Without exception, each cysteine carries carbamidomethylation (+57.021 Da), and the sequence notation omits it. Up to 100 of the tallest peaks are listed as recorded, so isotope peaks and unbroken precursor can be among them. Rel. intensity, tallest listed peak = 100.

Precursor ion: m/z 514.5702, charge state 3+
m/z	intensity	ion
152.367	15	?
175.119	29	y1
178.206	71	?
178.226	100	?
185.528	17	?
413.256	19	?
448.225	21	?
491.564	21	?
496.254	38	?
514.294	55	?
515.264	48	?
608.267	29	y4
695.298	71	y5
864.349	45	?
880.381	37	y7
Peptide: K[+114.0429]GSQFGQSCCLR (90%)
Mods: a diglycine remnant of ubiquitin on K1; Chemical formula: C61H100N22O21S2; Mass error: +0.8 ppm; Bonds covered: 4 of 11; Taxon: Homo sapiens; Order not fixed by the main ion series: K1-F5, G6-Q7, C9-L11

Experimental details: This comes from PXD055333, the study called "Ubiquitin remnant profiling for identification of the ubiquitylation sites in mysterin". Species of origin: Homo sapiens. The sample: strain: HEK293T; material: cells; genotype: mysterin RING finger and ATPase mutant (H4014N/K2426A/K2775A) overexpression; extract: K-ε-GG ubiquitin remnant peptide enrichment. Protein digestion was performed with trypsin. Instrument used: Orbitrap Fusion Lumos. Fragmentation used: HCD.